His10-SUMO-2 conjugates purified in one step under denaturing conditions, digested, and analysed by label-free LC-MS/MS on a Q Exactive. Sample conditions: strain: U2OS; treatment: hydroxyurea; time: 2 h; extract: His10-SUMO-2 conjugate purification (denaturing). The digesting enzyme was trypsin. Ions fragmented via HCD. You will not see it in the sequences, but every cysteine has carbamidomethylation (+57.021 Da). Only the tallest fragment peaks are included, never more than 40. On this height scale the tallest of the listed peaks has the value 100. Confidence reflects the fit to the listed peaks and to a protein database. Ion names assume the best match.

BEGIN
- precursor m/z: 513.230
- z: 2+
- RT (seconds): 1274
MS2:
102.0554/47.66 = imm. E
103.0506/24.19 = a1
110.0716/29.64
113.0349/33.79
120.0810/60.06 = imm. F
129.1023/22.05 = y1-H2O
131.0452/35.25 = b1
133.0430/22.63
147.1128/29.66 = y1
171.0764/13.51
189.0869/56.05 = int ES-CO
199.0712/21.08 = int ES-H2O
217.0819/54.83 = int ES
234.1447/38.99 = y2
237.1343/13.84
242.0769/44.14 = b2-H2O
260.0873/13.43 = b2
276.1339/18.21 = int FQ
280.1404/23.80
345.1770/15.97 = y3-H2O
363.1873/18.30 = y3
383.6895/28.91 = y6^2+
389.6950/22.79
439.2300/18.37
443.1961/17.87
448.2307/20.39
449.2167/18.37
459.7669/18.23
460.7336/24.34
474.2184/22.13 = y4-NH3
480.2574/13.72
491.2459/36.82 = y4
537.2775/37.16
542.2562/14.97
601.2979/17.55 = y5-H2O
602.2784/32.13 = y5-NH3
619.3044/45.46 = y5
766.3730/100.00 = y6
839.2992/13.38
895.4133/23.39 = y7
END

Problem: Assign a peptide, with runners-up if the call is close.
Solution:
#1 (carb)-SEFQQESK: 99%